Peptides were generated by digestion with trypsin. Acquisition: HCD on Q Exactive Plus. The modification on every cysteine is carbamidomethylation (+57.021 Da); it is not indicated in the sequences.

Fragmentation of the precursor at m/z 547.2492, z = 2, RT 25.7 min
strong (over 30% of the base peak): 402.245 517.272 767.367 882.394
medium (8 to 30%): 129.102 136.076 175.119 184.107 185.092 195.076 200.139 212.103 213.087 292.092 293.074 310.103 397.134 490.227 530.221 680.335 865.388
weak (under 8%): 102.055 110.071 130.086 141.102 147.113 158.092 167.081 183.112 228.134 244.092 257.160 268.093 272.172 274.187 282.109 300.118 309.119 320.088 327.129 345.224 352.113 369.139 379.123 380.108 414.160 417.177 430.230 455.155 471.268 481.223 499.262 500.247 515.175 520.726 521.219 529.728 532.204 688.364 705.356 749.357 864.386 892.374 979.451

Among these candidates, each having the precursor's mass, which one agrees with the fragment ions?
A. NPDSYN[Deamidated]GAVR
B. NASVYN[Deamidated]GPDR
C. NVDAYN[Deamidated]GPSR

A, which is NPDSYN[Deamidated]GAVR.

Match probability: 99%
Interpreted peaks: 136.076 = imm Y, 158.092 = y1-NH3, 175.119 = y1, 184.107 = a2, 185.092 = int. PD-CO, 195.076 = b2-NH3, 212.103 = b2, 213.087 = int. PD, 228.134 = int. GAV, 244.092 = int. N[Deamidated]GA, 257.160 = y2-NH3, 274.187 = y2, 282.109 = int. PDS-H2O, 300.118 = int. PDS, 309.119 = b3-H2O, 310.103 = b3-NH3, 327.129 = b3, 345.224 = y3, 397.134 = b4-NH3, 402.245 = y4, 414.160 = b4, 481.223 = y9-H2O++, 490.227 = y9++, 500.247 = y5-NH3, 517.272 = y5, 680.335 = y6, 749.357 = y7-H2O, 767.367 = y7, 864.386 = y8-H2O, 882.394 = y8, 979.451 = y9